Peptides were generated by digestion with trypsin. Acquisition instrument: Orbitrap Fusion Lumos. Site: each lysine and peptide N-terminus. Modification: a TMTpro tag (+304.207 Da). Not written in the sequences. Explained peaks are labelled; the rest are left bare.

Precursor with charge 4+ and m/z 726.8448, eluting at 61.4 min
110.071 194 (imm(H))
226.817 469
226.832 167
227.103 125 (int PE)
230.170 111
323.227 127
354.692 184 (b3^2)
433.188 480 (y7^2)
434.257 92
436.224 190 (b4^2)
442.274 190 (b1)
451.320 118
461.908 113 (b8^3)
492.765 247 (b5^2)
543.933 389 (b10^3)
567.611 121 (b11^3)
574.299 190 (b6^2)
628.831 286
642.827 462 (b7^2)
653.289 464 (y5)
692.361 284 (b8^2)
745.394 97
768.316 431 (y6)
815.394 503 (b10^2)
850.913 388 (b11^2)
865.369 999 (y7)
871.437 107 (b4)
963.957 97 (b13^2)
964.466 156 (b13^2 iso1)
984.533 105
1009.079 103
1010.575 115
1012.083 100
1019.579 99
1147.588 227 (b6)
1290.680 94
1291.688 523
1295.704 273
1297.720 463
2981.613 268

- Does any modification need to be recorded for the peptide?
  The answer is no.

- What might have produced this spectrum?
  HHEYLYHVMDAPEIPDAEYDR, probability 0.99